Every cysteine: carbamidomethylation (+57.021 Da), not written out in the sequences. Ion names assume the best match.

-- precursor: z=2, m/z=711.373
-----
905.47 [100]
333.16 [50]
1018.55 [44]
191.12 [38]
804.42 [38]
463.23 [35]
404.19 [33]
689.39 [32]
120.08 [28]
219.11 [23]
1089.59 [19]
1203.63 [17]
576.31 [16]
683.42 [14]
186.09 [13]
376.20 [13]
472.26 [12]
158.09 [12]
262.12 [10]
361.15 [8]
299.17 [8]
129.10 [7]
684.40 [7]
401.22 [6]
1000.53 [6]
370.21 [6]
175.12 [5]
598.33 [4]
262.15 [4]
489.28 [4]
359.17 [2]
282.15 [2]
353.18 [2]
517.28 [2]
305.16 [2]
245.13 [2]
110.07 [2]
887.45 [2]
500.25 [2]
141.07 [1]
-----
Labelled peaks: y8 at 905.47; b3 at 333.16; y9 at 1018.55; a2 at 191.12; y7 at 804.42; y4 at 463.23; b4 at 404.19; y6 at 689.39; Imm-F at 120.08; b2 at 219.11; y10 at 1089.59; y11 at 1203.63; y5 at 576.31; int(NA) at 186.09; y3 at 376.20; y1-NH3 at 158.09; int(FN) at 262.12; int(NAL) at 299.17; y9-H2O at 1000.53; y1 at 175.12; y2 at 262.15; a5 at 489.28; y3-NH3 at 359.17; b5 at 517.28; a3 at 305.16; y2-NH3 at 245.13; y8-H2O at 887.45; b5-NH3 at 500.25
Peptide: AFNALTDLISNSR
Confidence: secure, 99%
Mods: none
Formula: C61H100N18O21
Calculated monoisotopic mass: 1420.7310 Da
Cleavages seen: 11 of 12
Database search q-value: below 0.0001
Organism: Nitrososphaera viennensis
Precursor neutral mass: 1420.731 Da
Order not shown by the fragments: A1-F2

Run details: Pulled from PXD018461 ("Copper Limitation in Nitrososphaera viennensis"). Origin (species): Nitrososphaera viennensis EN76. Sample details: strain: EN76; material: cells; treatment: copper limitation (TETA chelator); time: 13 days; extract: TRIzol protein extract. Enzymatic digestion was performed using trypsin. Instrument used: Q Exactive Plus. Where isotope peaks gave a fragment's charge, it was converted to its singly charged m/z.